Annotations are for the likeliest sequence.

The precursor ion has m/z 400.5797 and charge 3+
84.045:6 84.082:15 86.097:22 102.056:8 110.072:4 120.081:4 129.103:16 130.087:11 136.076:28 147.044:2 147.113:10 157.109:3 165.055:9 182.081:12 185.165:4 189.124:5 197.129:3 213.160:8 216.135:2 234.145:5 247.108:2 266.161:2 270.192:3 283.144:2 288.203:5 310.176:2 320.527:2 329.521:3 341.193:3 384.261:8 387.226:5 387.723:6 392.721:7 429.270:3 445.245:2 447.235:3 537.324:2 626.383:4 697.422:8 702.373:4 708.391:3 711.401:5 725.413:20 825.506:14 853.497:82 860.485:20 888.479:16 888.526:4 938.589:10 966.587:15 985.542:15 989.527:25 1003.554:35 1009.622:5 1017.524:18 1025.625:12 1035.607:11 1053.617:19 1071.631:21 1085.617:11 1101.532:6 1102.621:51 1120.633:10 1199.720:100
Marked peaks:
| m/z | ion |
|---|---|
| 147.113 | y1 |
| 234.145 | y2 |
| 157.109 | b2 2+ |
| 853.497 | b7 |
| 966.587 | b8 |
| 1053.617 | b9 |
| 129.103 | y1-H2O |
| 130.087 | y1-NH3 |
| 216.135 | y2-H2O |
| 537.324 | b4-NH3 |
| 1035.607 | b9-H2O |
| 825.506 | a7 |
| 938.589 | a8 |
| 1025.625 | a9 |
| 1199.720 | precursor |
| 84.045 | imm E-H2O |
| 84.082 | imm K-NH3 |
| 86.097 | imm L/I |
| 102.056 | imm E |
Candidate peptides:
1) RRQIIGEISK: 90%
Monoisotopic mass: 1198.7146 Da
Mass error: +2.2 ppm
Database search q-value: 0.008
Precursor neutral mass: 1198.717 Da

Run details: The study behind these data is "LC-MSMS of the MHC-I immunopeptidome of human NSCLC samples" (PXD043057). The biological material was derived from Homo sapiens. The sample: material: lung tumor tissue; clinical group: non-small cell lung carcinoma; extract: MHC class I immunoprecipitation (W6/32), eluted peptides. No protease step here; the peptides were measured undigested. MS/MS acquired on orbitrap.